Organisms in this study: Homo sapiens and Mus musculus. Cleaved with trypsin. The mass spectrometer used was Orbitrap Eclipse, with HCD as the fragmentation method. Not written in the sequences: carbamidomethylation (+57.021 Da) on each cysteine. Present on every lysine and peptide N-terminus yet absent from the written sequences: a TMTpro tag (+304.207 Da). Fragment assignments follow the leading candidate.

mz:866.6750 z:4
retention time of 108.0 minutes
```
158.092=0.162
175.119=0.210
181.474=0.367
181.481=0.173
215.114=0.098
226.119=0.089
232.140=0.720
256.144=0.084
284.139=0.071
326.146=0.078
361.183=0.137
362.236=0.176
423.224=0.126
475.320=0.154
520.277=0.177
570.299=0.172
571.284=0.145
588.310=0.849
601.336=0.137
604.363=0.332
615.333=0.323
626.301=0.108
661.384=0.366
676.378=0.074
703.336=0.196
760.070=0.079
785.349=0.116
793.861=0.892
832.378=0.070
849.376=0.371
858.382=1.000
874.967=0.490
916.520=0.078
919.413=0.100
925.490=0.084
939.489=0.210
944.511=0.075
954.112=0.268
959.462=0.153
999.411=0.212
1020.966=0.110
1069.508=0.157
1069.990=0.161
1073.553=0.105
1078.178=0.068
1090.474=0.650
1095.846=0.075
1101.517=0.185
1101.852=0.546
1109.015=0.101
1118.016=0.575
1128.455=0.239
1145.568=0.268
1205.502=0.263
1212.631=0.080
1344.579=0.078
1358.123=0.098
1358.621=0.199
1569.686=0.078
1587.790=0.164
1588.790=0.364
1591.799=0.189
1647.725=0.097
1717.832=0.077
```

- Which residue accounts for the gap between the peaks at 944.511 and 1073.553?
  For a gap of 129.042, the match is glutamate (E), with residue mass 129.043.

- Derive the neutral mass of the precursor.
  Result 3462.671 Da; calc: (m/z − 1.00728) × 4.

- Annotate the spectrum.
  175.119 (y1); 232.140 (y2); 361.183 (y3); 588.310 (y5); 703.336 (y6); 832.378 (y7); 919.413 (y8); 1090.474 (y10); 1205.502 (y11); 793.861 (y14(2+)); 858.382 (y15(2+)); 1020.966 (y18(2+)); 1118.016 (y20(2+)); 954.112 (y25(3+)); 362.236 (b1); 475.320 (b2); 604.363 (b3); 661.384 (b4); 944.511 (b6); 1073.553 (b7); 615.333 (b8(2+)); 874.967 (b13(2+)); 939.489 (b14(2+)); 959.462 (b23(3+)); 1078.178 (b26(3+)); 158.092 (y1-NH3); 215.114 (y2-NH3); 570.299 (y5-H2O); 571.284 (y5-NH3); 1344.579 (y12-NH3); 1569.686 (y14-NH3); 785.349 (y14-NH3(2+)); 849.376 (y15-H2O(2+)); 1109.015 (y20-H2O(2+)); 1212.631 (b8-NH3); 916.520 (a6); 226.119 (PQ internal); 256.144 (PW-CO internal); 284.139 (PW internal); 423.224 (PPLD internal); 520.277 (PPPLD internal)

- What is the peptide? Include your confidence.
  GLEGPWERPPPLDEPQRDGNSEDQVEGR
Assignment confidence: 0.99
Alternative assignments: nothing close

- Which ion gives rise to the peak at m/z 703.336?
  The annotation at m/z 703.336 is y6, which stands for the last 6 residues (DQVEGR), charge 1+.

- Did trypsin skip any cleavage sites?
  1 missed, following R17.